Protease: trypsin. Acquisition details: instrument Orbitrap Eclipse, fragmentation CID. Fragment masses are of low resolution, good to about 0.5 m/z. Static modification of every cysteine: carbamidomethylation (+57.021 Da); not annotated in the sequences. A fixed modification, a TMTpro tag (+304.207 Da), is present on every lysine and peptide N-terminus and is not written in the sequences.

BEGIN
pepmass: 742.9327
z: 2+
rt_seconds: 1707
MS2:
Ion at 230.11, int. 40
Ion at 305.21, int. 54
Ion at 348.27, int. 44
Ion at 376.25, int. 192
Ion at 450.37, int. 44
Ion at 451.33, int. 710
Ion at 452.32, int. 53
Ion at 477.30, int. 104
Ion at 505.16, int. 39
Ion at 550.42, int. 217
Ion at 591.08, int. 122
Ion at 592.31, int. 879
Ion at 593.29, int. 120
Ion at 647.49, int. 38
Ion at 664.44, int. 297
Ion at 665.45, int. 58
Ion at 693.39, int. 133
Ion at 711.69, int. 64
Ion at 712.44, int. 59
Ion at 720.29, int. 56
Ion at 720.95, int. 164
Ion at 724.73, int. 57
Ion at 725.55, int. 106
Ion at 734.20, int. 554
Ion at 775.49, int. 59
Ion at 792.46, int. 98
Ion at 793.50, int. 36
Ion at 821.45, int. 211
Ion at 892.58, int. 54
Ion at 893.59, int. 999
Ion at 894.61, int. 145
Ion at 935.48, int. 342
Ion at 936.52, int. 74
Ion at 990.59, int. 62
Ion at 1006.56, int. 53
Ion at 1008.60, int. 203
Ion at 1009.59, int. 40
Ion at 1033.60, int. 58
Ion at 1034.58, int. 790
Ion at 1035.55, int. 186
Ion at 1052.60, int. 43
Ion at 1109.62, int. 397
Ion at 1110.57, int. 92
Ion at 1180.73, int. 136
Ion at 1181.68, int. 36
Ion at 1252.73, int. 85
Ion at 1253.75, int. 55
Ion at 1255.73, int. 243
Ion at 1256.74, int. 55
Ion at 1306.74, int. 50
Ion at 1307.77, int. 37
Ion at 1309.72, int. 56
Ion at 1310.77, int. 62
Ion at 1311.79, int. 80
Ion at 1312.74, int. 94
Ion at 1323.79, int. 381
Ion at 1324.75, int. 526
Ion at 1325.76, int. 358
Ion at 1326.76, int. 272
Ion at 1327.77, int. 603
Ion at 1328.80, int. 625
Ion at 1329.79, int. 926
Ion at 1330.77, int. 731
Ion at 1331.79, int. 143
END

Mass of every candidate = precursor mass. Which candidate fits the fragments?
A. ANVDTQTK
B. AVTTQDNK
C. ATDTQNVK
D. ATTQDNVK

Answer: C

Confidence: 0.99
What each peak is:
a1 348.27
b1 376.25
y1 451.33
y1 M+1 452.32
b2 477.30
y2 550.42
b3 592.31
b3 M+1 593.29
y3-NH3 647.49
y3 664.44
b4 693.39
prec-H2O++ 734.20
y4-NH3 775.49
y4 792.46
b5 821.45
y5 893.59
y5 M+1 894.61
b6 935.48
b6 M+1 936.52
y6-H2O 990.59
a7 1006.56
y6 1008.60
y6 M+1 1009.59
b7 1034.58
b7 M+1 1035.55
y7 1109.62
y7 M+1 1110.57